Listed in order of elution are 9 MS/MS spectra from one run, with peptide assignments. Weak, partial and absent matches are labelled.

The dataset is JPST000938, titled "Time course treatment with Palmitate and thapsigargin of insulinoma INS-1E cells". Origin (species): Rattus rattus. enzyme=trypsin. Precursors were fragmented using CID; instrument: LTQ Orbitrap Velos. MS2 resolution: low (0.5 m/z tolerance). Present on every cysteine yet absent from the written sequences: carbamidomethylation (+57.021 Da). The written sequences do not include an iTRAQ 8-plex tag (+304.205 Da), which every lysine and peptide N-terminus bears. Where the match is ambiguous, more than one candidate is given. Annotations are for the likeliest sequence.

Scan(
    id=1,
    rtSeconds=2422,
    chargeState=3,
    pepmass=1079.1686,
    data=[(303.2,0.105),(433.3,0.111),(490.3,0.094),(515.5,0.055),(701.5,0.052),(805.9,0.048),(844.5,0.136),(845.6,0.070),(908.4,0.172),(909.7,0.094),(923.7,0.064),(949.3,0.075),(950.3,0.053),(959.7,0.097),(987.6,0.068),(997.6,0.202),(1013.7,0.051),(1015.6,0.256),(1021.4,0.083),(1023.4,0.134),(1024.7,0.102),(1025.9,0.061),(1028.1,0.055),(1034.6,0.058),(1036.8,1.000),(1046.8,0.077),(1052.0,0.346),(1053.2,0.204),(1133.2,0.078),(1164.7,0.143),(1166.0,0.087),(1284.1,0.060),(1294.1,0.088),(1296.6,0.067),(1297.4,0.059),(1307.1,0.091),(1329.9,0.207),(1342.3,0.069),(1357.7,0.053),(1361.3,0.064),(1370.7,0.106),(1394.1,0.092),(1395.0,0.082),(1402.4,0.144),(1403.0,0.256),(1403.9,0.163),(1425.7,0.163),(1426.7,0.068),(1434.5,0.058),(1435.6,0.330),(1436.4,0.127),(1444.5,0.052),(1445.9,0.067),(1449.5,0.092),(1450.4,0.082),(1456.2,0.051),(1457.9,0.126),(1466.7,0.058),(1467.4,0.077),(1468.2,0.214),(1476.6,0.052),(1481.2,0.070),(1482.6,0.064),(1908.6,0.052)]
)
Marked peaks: {"303.2": "y2", "515.5": "y4", "908.4": "y7", "1023.4": "y8", "987.6": "y16^2", "1296.6": "y23^2", "1402.4": "y26^2", "433.3": "b1", "490.3": "b2", "701.5": "b5", "997.6": "b8", "1425.7": "b12", "1164.7": "b20^2", "1361.3": "b23^2", "1467.4": "b25^2", "1426.7": "b12 iso1"}
Plausible peptides:
1. QGPGGPAQAPPYP(ox)GMNRTDDM(diox)MVPDQR (0.25)
2. QGPGGPAQAPPYPGM(ox)NRTDDMM(diox)VPDQR (0.05)
3. QGPGGPAQAPPYPGM(ox)NRTDDM(diox)MVPDQR (0.05)
Same sequence; the site is what is uncertain.

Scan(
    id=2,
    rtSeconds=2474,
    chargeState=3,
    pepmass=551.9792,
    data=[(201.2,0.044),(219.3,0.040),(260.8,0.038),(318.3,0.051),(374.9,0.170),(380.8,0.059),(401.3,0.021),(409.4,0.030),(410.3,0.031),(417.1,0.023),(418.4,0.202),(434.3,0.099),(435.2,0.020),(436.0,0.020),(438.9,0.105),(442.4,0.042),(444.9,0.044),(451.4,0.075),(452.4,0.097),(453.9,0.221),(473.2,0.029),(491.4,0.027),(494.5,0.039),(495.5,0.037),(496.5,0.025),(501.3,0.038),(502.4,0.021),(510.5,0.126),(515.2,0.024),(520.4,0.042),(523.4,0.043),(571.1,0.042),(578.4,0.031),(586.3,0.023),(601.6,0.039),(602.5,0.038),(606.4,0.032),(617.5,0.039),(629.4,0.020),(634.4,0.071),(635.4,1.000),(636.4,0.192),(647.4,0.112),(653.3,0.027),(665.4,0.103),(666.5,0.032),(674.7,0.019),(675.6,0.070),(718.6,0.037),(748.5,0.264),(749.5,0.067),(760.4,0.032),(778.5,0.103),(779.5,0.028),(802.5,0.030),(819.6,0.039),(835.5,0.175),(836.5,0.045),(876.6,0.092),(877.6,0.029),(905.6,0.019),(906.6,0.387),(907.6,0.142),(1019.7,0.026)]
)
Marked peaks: {"451.4": "y1", "520.4": "y2", "635.4": "y3", "748.5": "y4", "374.9": "y4^2", "819.6": "y5", "410.3": "y5^2", "876.6": "y6", "438.9": "y6^2", "434.3": "b1", "491.4": "b2", "578.4": "b3", "665.4": "b4", "778.5": "b5", "835.5": "b6", "418.4": "b6^2", "906.6": "b7", "453.9": "b7^2", "1019.7": "b8", "510.5": "b8^2", "617.5": "y3-18", "802.5": "y5-17", "647.4": "b4-18", "435.2": "b1 iso1", "636.4": "y3 iso1", "666.5": "b4 iso1", "749.5": "y4 iso1", "779.5": "b5 iso1", "836.5": "b6 iso1", "877.6": "y6 iso1", "907.6": "b7 iso1"}
Plausible peptides:
1. EGSSIGAIDS(-h2o)K (0.85)
Elemental formula: C57[13C]14H120N18[15N]2O24
Monoisotopic mass: 1652.9195 Da

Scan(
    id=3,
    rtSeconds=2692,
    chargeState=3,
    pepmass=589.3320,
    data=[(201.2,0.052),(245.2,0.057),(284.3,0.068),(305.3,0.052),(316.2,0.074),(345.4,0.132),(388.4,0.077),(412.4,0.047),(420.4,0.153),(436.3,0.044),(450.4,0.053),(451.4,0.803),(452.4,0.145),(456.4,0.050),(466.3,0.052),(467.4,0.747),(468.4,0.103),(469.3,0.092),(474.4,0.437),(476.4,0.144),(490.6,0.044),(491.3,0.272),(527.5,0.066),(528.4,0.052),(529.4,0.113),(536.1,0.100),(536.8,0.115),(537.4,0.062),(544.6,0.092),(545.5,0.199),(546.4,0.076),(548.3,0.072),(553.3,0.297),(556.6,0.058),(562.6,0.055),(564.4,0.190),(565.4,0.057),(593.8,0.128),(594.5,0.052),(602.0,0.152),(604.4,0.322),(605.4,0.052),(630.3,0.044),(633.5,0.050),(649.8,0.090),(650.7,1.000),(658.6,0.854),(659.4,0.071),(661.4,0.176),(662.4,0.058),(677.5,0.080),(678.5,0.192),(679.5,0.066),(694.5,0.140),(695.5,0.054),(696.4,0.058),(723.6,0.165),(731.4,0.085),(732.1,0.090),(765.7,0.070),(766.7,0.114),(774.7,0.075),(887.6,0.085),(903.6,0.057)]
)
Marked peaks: {"451.4": "y1", "564.4": "y2", "678.5": "y3", "553.3": "y7^2", "420.4": "b1", "491.3": "b2", "604.4": "b3", "661.4": "b4", "903.6": "b6", "602.0": "b9^2", "658.6": "b10^2", "536.1": "b8-18^2", "633.5": "a4", "565.4": "y2 iso1", "605.4": "b3 iso1", "662.4": "b4 iso1", "679.5": "y3 iso1"}
Plausible peptides:
1. DALGP(ox)EGQNIK (0.70)

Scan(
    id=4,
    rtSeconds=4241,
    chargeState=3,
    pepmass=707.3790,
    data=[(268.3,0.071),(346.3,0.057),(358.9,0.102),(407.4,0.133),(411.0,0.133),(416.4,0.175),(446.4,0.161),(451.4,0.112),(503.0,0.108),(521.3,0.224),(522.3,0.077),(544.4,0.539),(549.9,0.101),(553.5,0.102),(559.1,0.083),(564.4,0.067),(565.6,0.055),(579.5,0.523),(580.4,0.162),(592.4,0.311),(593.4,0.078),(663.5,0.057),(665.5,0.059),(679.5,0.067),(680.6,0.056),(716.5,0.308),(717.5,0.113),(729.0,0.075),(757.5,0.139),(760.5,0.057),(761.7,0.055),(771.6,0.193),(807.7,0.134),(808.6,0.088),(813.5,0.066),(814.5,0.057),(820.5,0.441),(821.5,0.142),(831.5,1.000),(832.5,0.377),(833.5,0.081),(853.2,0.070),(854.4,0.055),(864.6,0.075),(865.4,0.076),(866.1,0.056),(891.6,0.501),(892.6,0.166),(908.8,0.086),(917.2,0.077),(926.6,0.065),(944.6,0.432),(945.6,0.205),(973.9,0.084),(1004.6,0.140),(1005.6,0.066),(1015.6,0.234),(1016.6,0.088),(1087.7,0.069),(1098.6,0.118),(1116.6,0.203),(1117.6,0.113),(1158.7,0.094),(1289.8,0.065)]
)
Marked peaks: {"579.5": "y4", "716.5": "y5", "358.9": "y5^2", "831.5": "y6", "944.6": "y7", "1015.6": "y8", "1116.6": "y9", "559.1": "y9^2", "521.3": "b2", "592.4": "b3", "346.3": "b4^2", "820.5": "b5", "891.6": "b6", "446.4": "b6^2", "1004.6": "b7", "503.0": "b7^2", "553.5": "b8^2", "1289.8": "b10", "771.6": "b12^2", "853.2": "b13^2", "917.2": "b14^2", "973.9": "b15^2", "813.5": "y6-18", "926.6": "y7-18", "1098.6": "y9-18", "549.9": "y9-18^2", "1087.7": "b8-18", "544.4": "b8-18^2", "1158.7": "b9-18", "564.4": "a3", "663.5": "a4", "411.0": "y10^3 or b5^2", "416.4": "y3 or y6^2", "522.3": "b2 iso1", "580.4": "y4 iso1", "593.4": "b3 iso1", "717.5": "y5 iso1", "821.5": "b5 iso1", "832.5": "y6 iso1", "892.6": "b6 iso1", "945.6": "y7 iso1", "1005.6": "b7 iso1", "1016.6": "y8 iso1", "1117.6": "y9 iso1"}
Plausible peptides:
1. TDAVEALTALN(deam)HYQIR (0.98)
Elemental formula: C86[13C]7H150N25[15N]O30
Monoisotopic mass: 2119.1216 Da

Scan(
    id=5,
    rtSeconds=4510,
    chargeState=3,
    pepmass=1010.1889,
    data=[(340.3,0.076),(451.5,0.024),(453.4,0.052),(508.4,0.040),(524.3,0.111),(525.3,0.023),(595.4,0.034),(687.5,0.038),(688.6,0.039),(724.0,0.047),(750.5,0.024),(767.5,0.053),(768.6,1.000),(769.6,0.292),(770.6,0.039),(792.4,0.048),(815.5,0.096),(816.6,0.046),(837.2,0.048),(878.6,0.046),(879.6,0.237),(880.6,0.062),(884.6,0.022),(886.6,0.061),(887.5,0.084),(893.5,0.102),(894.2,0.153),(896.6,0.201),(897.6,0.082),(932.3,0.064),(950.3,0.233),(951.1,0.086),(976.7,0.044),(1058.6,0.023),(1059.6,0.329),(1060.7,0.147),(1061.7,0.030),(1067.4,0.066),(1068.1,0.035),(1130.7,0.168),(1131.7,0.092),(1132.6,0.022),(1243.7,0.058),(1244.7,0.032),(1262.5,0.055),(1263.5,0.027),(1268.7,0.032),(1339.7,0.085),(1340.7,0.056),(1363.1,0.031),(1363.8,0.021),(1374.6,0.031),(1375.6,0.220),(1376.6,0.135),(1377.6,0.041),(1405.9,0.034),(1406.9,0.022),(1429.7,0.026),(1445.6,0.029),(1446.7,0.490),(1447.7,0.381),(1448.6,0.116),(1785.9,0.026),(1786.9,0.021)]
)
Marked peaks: {"451.5": "y1", "508.4": "y2", "768.6": "y4", "896.6": "y5", "1059.6": "y6", "1130.7": "y7", "1243.7": "y8", "1375.6": "b9", "1446.7": "b10", "724.0": "b10^2", "837.2": "b12^2", "1785.9": "b13", "893.5": "b13^2", "950.3": "b14^2", "750.5": "y4-18", "878.6": "y5-18", "879.6": "y5-17", "976.7": "b15-18^2", "769.6": "y4 iso1", "880.6": "y5-17 iso1", "897.6": "y5 iso1", "1060.7": "y6 iso1", "1131.7": "y7 iso1", "1376.6": "b9 iso1", "1447.7": "b10 iso1", "1786.9": "b13 iso1"}
Plausible peptides:
1. TFCGTP(ox)DYIAPEIIAYQPYGK (0.55)

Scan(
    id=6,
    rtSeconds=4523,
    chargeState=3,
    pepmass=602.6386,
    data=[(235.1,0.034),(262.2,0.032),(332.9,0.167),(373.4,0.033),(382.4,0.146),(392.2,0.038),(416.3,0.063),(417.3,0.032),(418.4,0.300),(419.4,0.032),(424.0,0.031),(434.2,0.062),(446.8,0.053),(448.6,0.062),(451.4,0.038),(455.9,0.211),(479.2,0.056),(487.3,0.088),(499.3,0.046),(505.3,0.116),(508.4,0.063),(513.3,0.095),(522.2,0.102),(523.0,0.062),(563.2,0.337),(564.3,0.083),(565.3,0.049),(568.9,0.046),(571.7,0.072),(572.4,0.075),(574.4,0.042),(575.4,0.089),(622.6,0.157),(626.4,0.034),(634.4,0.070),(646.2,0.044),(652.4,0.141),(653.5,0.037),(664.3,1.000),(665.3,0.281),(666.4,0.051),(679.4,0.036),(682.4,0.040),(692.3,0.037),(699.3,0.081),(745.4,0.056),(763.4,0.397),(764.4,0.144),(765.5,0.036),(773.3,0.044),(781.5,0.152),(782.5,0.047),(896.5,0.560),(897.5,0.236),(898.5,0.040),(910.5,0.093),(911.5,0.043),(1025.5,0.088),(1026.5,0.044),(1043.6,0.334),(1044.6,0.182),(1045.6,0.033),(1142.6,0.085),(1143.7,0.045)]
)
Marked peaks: {"262.2": "y2", "416.3": "y4", "563.2": "y5", "664.3": "y6", "332.9": "y6^2", "763.4": "y7", "382.4": "y7^2", "910.5": "y8", "455.9": "y8^2", "1025.5": "y9", "418.4": "b1", "505.3": "b2", "652.4": "b3", "781.5": "b4", "896.5": "b5", "1043.6": "b6", "522.2": "b6^2", "1142.6": "b7", "622.6": "b8^2", "745.4": "y7-18", "487.3": "b2-18", "634.4": "b3-18", "513.3": "y9^2 or b6-18^2", "419.4": "b1 iso1", "564.3": "y5 iso1", "653.5": "b3 iso1", "665.3": "y6 iso1", "764.4": "y7 iso1", "782.5": "b4 iso1", "897.5": "b5 iso1", "911.5": "y8 iso1", "1026.5": "y9 iso1", "1044.6": "b6 iso1", "1143.7": "b7 iso1"}
Plausible peptides:
1. LSFEDFVTM(ox)T(-h2o)ASR (0.45)
2. LSFEDFVT(-h2o)M(ox)TASR (0.30)
3. LSFEDFVTM(ox)TAS(-h2o)R (0.10)
Same sequence; the site is what is uncertain.

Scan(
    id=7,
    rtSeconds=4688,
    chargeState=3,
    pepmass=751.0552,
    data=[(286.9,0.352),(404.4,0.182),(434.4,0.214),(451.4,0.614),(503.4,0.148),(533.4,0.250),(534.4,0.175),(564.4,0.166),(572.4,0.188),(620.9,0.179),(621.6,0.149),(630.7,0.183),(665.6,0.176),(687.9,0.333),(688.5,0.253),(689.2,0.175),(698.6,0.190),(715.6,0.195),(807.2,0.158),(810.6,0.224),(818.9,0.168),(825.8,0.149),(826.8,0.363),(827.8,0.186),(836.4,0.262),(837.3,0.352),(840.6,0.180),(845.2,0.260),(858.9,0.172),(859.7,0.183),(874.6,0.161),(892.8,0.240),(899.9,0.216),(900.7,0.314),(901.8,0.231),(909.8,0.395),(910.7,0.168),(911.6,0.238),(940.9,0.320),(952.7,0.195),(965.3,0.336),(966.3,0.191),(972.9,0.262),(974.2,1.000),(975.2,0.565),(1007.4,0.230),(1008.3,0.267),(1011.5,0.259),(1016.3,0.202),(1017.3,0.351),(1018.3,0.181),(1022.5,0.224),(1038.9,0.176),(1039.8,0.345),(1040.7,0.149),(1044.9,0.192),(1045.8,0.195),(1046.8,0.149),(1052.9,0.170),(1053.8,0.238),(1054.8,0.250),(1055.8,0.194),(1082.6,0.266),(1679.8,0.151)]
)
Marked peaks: {"572.4": "y4", "286.9": "y4^2", "620.9": "y11^2", "845.2": "y14^2", "909.8": "y15^2", "434.4": "b1", "1011.5": "b5", "1082.6": "b6", "1679.8": "b12", "840.6": "b12^2", "1038.9": "b15^2"}
Plausible peptides:
1. EEW(diox)TEAIQAVADRLQR (0.30)

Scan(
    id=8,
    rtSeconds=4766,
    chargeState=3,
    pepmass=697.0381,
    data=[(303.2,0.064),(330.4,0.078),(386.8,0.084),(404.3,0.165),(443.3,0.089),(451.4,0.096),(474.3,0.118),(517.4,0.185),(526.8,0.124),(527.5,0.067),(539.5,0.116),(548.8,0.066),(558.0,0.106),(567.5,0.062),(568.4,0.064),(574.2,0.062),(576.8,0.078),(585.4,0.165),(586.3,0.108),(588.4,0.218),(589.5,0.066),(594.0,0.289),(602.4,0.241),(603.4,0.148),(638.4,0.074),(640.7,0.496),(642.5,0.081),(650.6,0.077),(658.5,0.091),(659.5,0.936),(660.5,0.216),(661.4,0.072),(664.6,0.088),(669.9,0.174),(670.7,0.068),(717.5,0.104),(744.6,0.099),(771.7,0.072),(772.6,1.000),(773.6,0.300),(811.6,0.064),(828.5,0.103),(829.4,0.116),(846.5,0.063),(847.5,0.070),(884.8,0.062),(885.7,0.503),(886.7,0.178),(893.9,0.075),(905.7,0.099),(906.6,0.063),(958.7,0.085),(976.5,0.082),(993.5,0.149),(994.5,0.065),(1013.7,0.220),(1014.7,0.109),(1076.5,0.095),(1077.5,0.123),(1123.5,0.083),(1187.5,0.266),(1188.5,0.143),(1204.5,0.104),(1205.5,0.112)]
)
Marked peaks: nothing assigned
Plausible peptides: no confident match

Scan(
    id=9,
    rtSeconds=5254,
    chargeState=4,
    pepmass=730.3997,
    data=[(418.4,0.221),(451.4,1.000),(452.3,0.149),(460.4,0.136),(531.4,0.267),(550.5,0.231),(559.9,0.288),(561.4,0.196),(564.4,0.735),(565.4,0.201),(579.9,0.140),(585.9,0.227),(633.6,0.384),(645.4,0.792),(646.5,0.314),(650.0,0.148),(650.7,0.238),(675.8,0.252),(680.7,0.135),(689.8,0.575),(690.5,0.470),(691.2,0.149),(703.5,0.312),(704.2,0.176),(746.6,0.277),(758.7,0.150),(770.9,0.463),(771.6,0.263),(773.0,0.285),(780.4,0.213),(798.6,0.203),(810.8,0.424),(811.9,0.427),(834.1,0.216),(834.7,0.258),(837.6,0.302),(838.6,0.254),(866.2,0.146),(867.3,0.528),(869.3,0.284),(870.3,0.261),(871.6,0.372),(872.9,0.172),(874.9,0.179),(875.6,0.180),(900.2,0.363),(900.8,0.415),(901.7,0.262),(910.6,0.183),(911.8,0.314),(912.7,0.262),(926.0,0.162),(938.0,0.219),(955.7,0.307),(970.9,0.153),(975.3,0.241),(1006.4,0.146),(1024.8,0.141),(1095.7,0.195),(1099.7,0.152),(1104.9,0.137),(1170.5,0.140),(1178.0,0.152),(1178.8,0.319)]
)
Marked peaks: {"451.4": "y1", "564.4": "y2", "798.6": "y4", "837.6": "y11^2", "561.4": "b2", "1178.0": "b17^2", "452.3": "y1 iso1", "565.4": "y2 iso1"}
Plausible peptides:
1. QQQQSALRVM(ox)QRNCAAYLK via the M+1 peak (0.98)
Elemental formula: C109[13C]14H209N39[15N]2O36S2
Monoisotopic mass: 2916.5636 Da